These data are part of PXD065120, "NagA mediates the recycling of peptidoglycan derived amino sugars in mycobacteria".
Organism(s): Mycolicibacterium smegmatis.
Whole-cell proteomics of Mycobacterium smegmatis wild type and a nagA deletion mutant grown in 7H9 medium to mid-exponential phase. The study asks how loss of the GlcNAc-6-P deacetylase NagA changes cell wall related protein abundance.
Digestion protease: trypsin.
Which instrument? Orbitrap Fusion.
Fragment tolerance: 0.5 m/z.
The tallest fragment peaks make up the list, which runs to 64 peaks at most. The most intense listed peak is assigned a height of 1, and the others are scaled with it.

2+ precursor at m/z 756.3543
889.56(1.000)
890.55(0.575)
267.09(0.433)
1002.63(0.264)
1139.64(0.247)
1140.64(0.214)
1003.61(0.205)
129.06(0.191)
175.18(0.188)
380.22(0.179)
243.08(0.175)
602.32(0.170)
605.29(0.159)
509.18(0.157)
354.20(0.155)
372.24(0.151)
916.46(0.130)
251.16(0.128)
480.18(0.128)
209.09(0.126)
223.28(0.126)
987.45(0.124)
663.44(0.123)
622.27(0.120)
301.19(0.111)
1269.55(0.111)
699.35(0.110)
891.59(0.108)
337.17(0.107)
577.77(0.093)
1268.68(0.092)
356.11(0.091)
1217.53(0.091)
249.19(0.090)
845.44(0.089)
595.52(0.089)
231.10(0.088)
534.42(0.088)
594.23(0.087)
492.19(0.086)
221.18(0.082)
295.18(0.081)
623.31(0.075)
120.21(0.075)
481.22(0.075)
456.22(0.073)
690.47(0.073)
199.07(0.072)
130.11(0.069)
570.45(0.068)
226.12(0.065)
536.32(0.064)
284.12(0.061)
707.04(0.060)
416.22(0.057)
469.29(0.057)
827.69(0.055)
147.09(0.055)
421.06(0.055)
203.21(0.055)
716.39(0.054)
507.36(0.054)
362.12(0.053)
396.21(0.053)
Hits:
1) FFTEAAENPDTAAK	firm, 99%
Modifications: none
Chemical formula: C67H98N16O24
Calculated mass: 1510.6940 Da
Precursor mass error: +0.0 ppm
Intensity explained: 21%
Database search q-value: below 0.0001
Organism: Mycolicibacterium smegmatis
Observed mass: 1510.694 Da
Order not shown by the fragments: P9-A13
Explained peaks:
267.09: a2
129.06: y1-H2O
602.32: y6
372.24: y4-H2O
916.46: y9
987.45: y10
699.35: y7-NH3
1217.53: y12
845.44: y8
295.18: b2
147.09: y1
716.39: y7
507.36: b4-H2O
396.21: b3